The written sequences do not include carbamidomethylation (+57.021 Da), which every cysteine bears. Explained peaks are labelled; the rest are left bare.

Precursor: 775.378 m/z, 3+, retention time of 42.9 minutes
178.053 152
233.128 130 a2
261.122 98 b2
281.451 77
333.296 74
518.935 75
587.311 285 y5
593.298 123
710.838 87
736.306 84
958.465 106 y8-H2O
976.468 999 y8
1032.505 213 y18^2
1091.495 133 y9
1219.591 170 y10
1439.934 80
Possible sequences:
- YPGPSYAQIQKDPEYPESVR [high]
Modified residues: none
Calculated mass: 2323.1121 Da
Bonds covered: 5 of 19
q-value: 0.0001
Protein match: BTB domain transcription factor (ASPBRDRAFT_178093, A0A1L9UKB6)
Protein positions: 534-553
Taxon: Aspergillus brasiliensis
Residues whose order the peaks leave open: Y1-P2, G3-Q10, P13-Y15, P16-R20

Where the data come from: Sample organism: Aspergillus brasiliensis CBS 101740. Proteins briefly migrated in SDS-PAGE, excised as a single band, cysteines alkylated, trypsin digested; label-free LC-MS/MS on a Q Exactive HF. Experimental condition: strain: CBS 101740; material: conidia; treatment: pulsed light; dose: 1.24 J/cm2. The enzyme used for digestion was trypsin. Recorded on Q Exactive HF.